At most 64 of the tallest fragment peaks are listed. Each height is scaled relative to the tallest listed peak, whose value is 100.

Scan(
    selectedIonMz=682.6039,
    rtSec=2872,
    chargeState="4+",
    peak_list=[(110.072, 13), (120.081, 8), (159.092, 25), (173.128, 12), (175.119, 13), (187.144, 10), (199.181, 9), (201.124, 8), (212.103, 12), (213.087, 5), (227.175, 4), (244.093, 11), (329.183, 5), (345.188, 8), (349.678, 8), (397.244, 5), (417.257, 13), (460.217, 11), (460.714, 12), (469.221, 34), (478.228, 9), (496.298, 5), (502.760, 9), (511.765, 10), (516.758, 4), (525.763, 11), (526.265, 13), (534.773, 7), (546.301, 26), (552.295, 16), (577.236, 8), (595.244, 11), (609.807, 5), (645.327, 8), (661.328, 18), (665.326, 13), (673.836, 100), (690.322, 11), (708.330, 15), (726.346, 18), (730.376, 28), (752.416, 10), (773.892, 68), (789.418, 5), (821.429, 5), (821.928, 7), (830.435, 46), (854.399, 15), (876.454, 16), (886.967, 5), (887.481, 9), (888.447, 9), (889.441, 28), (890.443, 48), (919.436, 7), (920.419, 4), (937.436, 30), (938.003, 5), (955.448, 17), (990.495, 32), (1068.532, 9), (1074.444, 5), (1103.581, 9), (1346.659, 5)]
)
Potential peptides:
* EGHTSTIQTLLSLGADINSKDEKNR (prob. 99%)
PTMs: none
Error: +1.1 ppm
Bond coverage: 17 of 24
Source protein: Ankyrin repeat domain-containing protein 16 (ANKRD16, Q6P6B7)
Species: Homo sapiens
Labelled peaks: 110.07 = immonium H, 173.13 = internal LS-CO, 175.12 = y1, 199.18 = internal LL-CO, 201.12 = internal LS, 227.18 = internal LL, 244.09 = internal GAD, 329.18 = internal SLGA, 417.26 = y3, 469.22 = b9-H2O^2, 478.23 = b9^2, 525.76 = b10-H2O^2, 526.27 = b10-H2O^2 isotope, 534.77 = b10^2, 546.30 = y4, 552.30 = y9^2, 595.24 = b6-H2O, 609.81 = y10^2, 645.33 = y11^2, 661.33 = y5, 665.33 = y12-NH3^2, 673.84 = y12^2, 708.33 = b7-H2O, 726.35 = b7, 730.38 = y13^2, 773.89 = y14^2, 789.42 = y6, 821.43 = y15-H2O^2, 821.93 = y15-NH3^2, 830.44 = y15^2, 854.40 = b8, 876.45 = y7, 937.44 = b9-H2O, 955.45 = b9, 990.50 = y8, 1068.53 = b10, 1103.58 = y9, 1346.66 = y12

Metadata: The sample is from Homo sapiens. The digesting enzyme was trypsin. The experiment used HCD for fragmentation.